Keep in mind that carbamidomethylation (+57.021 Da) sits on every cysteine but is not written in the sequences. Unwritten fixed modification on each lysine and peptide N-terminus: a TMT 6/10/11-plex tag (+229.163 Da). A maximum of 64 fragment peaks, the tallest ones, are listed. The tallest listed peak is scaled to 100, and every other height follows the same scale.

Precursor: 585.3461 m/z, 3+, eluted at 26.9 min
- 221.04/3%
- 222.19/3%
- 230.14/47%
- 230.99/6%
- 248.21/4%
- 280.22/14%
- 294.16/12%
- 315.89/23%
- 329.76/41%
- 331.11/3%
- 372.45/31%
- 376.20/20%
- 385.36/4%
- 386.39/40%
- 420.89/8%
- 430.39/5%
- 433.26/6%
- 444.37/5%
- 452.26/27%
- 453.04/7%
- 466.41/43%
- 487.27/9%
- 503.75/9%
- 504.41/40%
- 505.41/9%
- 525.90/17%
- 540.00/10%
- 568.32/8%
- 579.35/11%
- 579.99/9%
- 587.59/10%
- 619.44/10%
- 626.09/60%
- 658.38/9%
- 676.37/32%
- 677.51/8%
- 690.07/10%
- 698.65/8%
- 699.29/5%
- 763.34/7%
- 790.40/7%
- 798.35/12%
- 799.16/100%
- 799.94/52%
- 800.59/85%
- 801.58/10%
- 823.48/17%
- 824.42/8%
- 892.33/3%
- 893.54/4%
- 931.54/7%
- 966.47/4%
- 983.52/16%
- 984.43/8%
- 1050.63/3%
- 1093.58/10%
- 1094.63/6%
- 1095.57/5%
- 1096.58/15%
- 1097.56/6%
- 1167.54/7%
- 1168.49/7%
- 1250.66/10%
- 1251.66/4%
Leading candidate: KALCFGDQK 0.99
Modifications: only the fixed ones
Formula: C70[13C]12H135N16[15N]3O20S
Calculated mass: 1753.0165 Da
Explained intensity: 47%
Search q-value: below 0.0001
Protein: Glyoxalase domain-containing protein 5 (Glod5, Q9D8I3)
Residues: 59-67
Protein's organism: Mus musculus
Measured neutral mass: 1753.016 Da
Order not fixed by the main ion series: none
Explained peaks:
b1^2: 294.16
b2^2: 329.76
y1: 376.20
b3^2: 386.39
b4^2: 466.41
y2-NH3: 487.27
y2: 504.41
y2 iso1: 505.41
b5^2 or y7-H2O^2: 540.00
b6^2: 568.32
prec-H2O^3: 579.35
b1: 587.59
y3: 619.44
b7^2: 626.09
y4-H2O or b2: 658.38
y4: 676.37
y4 iso1: 677.51
b8^2: 690.07
y5: 823.48
y5 iso1: 824.42
b4: 931.54
y6-NH3: 966.47
y6: 983.52
y6 iso1: 984.43
y7: 1096.58
y7 iso1: 1097.56
y8: 1167.54
y8 iso1: 1168.49
b7: 1250.66
b7 iso1: 1251.66

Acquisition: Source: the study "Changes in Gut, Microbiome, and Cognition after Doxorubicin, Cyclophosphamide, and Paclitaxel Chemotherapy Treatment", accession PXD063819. Sample source (organism): Mus musculus. Proteins were cut into peptides with trypsin. What were the spectra measured on? Orbitrap Eclipse. Fragment tolerance: 0.5 m/z.